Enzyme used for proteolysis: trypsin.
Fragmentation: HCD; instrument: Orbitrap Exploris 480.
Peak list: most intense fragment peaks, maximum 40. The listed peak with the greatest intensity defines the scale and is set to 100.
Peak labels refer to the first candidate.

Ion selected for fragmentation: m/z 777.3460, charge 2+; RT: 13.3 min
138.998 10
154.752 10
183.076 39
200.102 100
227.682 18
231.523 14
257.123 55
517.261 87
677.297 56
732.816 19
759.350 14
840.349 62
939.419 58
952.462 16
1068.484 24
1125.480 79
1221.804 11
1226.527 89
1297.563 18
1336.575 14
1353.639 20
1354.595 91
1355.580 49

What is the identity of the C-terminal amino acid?
The residue is lysine (K).

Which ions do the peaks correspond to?
b2-17 = 183.076 | b2 = 200.102 | b3 = 257.123 | y5 = 517.261 | y6 = 677.297 | y14-18^2 = 732.816 | y7 = 840.349 | y8 = 939.419 | y10 = 1125.480 | y11 = 1226.527 | y12 = 1297.563 | y13-18 = 1336.575 | y13 = 1354.595

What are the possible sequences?
AQGATGEVYC(+57.02)PSGEK (prob. 99%)

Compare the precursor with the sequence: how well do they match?
Using the theoretical m/z of 777.3487, one obtains an error of -3.4 ppm.

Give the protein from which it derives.
Probable E3 ubiquitin-protein ligase IRF2BPL (IRF2BPL, Q9H1B7), residues 749 to 763.

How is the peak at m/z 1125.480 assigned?
At m/z 1125.480 the ion is y10, which denotes the last 10 residues (GEVYCPSGEK), charge 1+.

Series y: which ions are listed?
y5, y6, y7, y8, y10, y11, y12 and y13.